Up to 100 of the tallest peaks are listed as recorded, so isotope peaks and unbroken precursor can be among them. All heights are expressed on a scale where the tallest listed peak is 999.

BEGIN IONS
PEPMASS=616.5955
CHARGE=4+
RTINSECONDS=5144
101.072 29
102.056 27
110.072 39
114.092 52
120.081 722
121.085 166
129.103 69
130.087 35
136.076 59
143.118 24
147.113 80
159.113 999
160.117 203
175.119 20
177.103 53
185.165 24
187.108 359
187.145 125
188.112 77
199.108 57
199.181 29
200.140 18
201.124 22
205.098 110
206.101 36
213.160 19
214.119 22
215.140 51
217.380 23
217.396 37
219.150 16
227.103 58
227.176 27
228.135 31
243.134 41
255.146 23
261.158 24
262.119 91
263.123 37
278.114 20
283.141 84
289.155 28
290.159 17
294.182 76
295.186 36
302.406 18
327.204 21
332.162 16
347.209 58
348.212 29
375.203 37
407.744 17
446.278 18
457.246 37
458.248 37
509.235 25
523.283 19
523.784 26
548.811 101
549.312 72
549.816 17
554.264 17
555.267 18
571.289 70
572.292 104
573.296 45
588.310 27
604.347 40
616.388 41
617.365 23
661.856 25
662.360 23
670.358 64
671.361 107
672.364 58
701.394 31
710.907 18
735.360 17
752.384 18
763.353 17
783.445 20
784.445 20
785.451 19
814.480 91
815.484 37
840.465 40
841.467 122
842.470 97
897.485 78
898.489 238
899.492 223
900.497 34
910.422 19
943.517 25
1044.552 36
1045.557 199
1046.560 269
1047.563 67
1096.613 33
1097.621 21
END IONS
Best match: ILIM(+15.99)DVIEVVPEPGQPLTK(+114.04)NK (85%)
Mods: oxidation on M4 and a diglycine remnant of ubiquitin on K19 | Formula: C110H187N27O34S | Calculated monoisotopic mass: 2462.3454 Da | Intensity explained: 12% | From protein: Cleavage and polyadenylation specificity factor subunit 1 (CPSF1, Q10570) | Protein's organism: Homo sapiens | Residues the ladder does not order: I3-V6, P11-E12, P13-Q15, P16-L17, T18-K19
Fragment assignments:
  548.811 y9++
  814.480 b7
  147.113 y1
  549.312 y9++ isotope
  129.103 y1-H2O
  604.347 y4
  815.484 b7 isotope
  130.087 y1-NH3
  1096.613 y9
  701.394 b6
  101.072 imm Q
  199.181 a2
  227.176 b2
  102.056 imm E
  661.856 y11++
  943.517 b8
  261.158 y2
  662.360 y11++ isotope
  1097.621 y9 isotope
  549.816 y9++ 2nd isotope
  407.744 y6++
Another precursor seems to contribute: SVFGGLVNYFK (2+, m/z 615.83): b2 187.108, y2 294.182, y3 457.246, y4 571.289, y5 670.358, y6 783.445, y7 840.465, y8 897.485, y9 1044.552

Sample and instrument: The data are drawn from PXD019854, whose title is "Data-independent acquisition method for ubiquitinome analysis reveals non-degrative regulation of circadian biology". Material from Homo sapiens was analysed. Sample details: strain: U2OS; material: cells; treatment: MG132 (proteasome inhibitor); dose: 10 µM; time: 4 h; medium: DMEM with 10% fetal bovine serum; extract: diGly (K-ε-GG) antibody enrichment; fraction: pool P2. Cleavage enzyme: trypsin. The fragmentation method was HCD, and the measurements were made on Q Exactive.